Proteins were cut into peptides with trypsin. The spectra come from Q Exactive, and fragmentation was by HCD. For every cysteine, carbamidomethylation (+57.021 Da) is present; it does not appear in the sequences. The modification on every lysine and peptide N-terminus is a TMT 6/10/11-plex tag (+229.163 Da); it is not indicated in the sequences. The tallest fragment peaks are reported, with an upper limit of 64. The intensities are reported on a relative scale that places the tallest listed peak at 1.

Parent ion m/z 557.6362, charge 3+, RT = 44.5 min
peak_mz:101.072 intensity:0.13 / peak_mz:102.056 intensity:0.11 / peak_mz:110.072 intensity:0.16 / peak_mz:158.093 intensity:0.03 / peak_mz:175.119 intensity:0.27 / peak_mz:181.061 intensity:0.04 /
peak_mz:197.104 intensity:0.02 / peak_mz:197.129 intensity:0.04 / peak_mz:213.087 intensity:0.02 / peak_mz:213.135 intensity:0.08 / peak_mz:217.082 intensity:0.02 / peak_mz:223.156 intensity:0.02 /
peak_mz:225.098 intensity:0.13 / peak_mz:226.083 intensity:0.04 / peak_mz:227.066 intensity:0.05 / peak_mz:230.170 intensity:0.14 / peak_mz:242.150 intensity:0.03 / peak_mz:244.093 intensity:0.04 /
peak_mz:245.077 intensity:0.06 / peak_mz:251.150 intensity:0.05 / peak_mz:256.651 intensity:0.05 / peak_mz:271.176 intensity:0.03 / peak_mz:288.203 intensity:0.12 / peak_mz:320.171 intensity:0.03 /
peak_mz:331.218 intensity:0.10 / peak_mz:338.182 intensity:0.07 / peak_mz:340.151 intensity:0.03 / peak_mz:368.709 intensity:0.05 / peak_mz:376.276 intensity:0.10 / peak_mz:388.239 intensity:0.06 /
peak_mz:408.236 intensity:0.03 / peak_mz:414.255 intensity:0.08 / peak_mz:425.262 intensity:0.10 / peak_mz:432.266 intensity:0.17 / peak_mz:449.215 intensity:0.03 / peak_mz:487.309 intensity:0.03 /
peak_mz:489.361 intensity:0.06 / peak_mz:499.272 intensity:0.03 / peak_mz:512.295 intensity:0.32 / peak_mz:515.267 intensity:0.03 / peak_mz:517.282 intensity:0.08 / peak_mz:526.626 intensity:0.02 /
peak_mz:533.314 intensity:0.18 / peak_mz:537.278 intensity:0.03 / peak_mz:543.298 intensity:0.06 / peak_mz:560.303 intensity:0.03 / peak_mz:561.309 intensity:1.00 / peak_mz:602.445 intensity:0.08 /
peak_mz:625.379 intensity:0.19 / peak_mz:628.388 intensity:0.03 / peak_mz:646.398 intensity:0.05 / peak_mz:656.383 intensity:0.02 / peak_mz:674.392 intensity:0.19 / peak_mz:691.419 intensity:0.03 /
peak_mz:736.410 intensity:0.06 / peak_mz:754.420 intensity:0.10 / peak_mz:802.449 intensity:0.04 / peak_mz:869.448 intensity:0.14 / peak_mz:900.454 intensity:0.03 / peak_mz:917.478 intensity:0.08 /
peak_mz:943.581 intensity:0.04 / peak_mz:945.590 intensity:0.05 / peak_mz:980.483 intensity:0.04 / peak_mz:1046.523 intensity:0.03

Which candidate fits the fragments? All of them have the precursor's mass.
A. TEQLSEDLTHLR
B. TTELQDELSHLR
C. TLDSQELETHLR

B, namely TTELQDELSHLR.

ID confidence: 0.99
Peaks accounted for: 101.072 [Q immonium], 102.056 [E immonium], 110.072 [H immonium], 158.093 [y1-NH3], 175.119 [y1], 197.104 [int SH-CO], 213.135 [y3^2+], 217.082 [int DE-CO], 223.156 [int HL-CO], 225.098 [int SH], 227.066 [int DE-H2O], 230.170 [cleaved tag], 242.150 [int LQ], 244.093 [int QD], 245.077 [int DE], 251.150 [int HL], 256.651 [y4^2+], 271.176 [y2-NH3], 288.203 [y2], 320.171 [int LSH-H2O], 331.218 [b1], 338.182 [int LSH], 368.709 [y6-H2O^2+], 408.236 [y3-NH3], 414.255 [b2-H2O], 425.262 [y3], 432.266 [b2], 512.295 [y4], 533.314 [a3], 543.298 [b3-H2O], 561.309 [b3], 625.379 [y5], 646.398 [a4], 656.383 [b4-H2O], 674.392 [b4], 736.410 [y6-H2O], 754.420 [y6], 802.449 [b5], 869.448 [y7], 900.454 [b6-NH3], 917.478 [b6], 980.483 [y8-NH3], 1046.523 [b7]